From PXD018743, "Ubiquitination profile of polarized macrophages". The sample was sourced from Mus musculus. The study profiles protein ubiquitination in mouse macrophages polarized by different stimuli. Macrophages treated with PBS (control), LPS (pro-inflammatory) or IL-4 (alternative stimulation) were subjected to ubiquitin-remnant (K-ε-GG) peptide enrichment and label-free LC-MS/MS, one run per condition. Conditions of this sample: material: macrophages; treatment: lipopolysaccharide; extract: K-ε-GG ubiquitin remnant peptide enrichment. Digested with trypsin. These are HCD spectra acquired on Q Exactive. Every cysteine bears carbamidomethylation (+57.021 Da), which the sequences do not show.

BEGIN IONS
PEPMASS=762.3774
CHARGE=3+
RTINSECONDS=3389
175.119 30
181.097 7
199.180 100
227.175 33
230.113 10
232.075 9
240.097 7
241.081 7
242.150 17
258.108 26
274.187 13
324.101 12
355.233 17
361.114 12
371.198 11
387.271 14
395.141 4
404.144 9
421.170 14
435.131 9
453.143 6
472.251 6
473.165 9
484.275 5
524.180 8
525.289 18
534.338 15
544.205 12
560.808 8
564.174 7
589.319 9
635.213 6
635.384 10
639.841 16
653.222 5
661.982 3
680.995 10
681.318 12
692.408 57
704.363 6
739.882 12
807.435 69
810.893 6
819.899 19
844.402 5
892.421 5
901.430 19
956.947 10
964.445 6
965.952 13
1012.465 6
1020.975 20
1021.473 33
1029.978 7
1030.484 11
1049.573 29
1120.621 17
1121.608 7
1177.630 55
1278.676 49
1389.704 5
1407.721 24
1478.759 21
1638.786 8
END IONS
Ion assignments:
175.12: y1 +R
274.19: y2 +V
387.27: y3 +L
534.34: y4 +F
635.38: y5 +T
692.41: y6 +G
807.44: y7 +D
1049.57: y8 +K(+114.04)
525.29: y8++
560.81: y9++ +A
1177.63: y10 +G
589.32: y10++
1278.68: y11 +T
639.84: y11++
1407.72: y12 +E
704.36: y12++
1478.76: y13 +A
739.88: y13++
1638.79: y14 +C
819.90: y14++
901.43: y15++ +Y
965.95: y16++ +E
1029.98: y17++ +Q
227.18: b2 +LL
355.23: b3 +Q
484.28: b4 +E
1389.70: y12-H2O
810.89: y14-H2O++
892.42: y15-H2O++
956.95: y16-H2O++
1020.98: y17-H2O++
1021.47: y17-NH3++
199.18: a2
230.11: internal-TGA
232.08: internal-CA
240.10: internal-QE-H2O
242.15: internal-LQ
258.11: internal-QE
324.10: internal-YC
361.11: internal-CAE
395.14: internal-YCA
421.17: internal-QEY
435.13: internal-EYC-H2O
453.14: internal-EYC
472.25: internal-TGAK(+114.04)
524.18: internal-EYCA
1030.48: y17++ iso1
Proposed peptide: LLQEYCAETGAK(+114.04)DGTFLVR, probability 99%
Mods: a diglycine remnant of ubiquitin on K12
Chemical formula: C99H157N27O33S
Calculated mass: 2284.1158 Da
Precursor error: -2.4 ppm
Share of listed intensity explained: 87%
Backbone bonds with an ion: 17 of 18
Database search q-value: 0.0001
Protein: 1-phosphatidylinositol 4,5-bisphosphate phosphodiesterase gamma-2 (Plcg2, Q8CIH5)
Protein positions: 546-564
Organism: Mus musculus
Neutral mass: 2284.110 Da